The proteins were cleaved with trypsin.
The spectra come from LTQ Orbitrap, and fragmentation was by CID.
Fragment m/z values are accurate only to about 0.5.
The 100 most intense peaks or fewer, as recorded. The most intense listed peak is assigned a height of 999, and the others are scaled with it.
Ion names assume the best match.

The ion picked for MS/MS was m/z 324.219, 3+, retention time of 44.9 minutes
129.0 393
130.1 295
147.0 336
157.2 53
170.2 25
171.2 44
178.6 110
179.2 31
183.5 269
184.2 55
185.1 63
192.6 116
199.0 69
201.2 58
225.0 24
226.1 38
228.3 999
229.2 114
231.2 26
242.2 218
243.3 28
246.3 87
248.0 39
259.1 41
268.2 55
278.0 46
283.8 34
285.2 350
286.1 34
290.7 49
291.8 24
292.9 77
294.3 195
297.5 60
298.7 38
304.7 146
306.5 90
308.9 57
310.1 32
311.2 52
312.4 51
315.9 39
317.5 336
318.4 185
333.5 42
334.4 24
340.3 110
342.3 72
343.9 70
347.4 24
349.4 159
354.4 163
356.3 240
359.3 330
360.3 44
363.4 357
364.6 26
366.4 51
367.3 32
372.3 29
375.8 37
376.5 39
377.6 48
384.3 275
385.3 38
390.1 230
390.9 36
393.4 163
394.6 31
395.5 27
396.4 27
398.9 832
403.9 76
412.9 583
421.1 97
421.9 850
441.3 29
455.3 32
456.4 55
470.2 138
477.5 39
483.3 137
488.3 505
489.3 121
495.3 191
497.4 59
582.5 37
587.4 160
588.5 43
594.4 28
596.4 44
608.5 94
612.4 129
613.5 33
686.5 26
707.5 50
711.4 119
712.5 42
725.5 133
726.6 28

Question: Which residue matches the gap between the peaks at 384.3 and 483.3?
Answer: The residue matching the gap of 99.0 is valine (V), residue mass 99.1.

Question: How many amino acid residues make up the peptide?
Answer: Its length is 8 residues.

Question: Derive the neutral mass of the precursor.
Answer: 969.635 Da, found by subtracting 1.00728 from the m/z and multiplying the difference by 3.

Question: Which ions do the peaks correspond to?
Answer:
ion	m/z
y1	147.0
y2	246.3
y3	359.3
y4	488.3
y5	587.4
y5^2	294.3
y6	686.5
b2	285.2
b3	384.3
b3^2	192.6
b4	483.3
b4^2	242.2
b5	612.4
b6	725.5
b6^2	363.4
b7^2	412.9
y2-H2O	228.3
b6-H2O^2	354.4
a3	356.3
a1 or y1-H2O	129.0
y3+i	360.3
b3+i	385.3
y4+i	489.3
y5+i	588.5
b5+i	613.5
b6+i	726.6

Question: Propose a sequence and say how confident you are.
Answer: RKVVELVK [0.99]

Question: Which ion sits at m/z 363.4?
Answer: m/z 363.4 corresponds to b6^2, i.e. the first 6 residues (RKVVEL), charge 2+.

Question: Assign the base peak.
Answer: The peak at m/z 228.3 is the ion y2-H2O, which here means the last 2 residues (VK), charge 1+ after loss of water.

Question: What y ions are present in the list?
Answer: y1, y2, y3, y4, y5 and y6.